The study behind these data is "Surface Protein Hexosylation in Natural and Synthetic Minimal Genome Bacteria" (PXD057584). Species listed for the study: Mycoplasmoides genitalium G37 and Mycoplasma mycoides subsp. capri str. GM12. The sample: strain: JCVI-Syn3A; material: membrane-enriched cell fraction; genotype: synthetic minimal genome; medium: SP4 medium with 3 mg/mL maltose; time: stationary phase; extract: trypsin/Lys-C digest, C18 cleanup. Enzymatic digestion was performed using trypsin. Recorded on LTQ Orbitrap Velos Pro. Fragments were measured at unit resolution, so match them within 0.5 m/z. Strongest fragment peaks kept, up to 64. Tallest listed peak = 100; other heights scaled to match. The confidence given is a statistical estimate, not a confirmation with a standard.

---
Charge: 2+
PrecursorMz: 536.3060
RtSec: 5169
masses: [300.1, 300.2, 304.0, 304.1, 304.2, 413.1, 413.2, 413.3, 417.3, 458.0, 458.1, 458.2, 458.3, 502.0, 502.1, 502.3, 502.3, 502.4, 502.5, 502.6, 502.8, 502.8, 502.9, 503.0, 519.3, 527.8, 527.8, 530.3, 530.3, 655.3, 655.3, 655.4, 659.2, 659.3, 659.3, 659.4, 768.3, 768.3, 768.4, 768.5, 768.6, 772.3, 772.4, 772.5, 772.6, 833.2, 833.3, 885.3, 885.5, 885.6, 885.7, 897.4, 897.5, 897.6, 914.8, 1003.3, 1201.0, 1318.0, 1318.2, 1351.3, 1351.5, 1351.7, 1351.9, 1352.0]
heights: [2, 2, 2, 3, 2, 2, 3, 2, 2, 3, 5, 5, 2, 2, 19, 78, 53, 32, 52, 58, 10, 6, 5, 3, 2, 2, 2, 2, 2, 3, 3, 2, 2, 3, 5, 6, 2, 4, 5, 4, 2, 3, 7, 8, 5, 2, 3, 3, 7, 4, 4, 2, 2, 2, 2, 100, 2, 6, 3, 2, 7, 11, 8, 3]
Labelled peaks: 304.1 = y2 | 417.3 = y3 | 659.4 = y5 | 772.5 = y6 | 885.5 = y7 | 300.1 = b3 | 413.2 = b4 | 655.3 = b6 | 768.4 = b7 | 897.5 = b8
Assignment: GEILELLER 0.90
Monoisotopic mass: 1070.5972 Da | Matched intensity: 7% | From protein: PTS system, glucose-like IIB component domain protein (TS59_0186, A0AAE2EHL9) | Position in protein: 169-177